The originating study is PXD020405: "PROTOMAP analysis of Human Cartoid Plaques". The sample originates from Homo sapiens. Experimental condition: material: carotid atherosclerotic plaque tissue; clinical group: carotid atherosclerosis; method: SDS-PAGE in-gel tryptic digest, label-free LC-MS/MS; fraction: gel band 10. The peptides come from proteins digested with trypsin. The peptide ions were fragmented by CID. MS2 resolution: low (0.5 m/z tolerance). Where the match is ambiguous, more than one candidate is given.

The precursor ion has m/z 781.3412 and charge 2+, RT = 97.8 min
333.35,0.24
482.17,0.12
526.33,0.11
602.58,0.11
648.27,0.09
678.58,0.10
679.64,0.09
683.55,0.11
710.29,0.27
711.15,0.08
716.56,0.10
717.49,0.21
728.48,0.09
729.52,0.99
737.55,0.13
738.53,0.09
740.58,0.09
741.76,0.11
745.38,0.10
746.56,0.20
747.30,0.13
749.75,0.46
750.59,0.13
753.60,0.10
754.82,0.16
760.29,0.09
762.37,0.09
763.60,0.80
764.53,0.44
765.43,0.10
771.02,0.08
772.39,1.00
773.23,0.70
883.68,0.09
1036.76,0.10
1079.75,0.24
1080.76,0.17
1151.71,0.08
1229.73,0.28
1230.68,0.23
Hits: no reliable match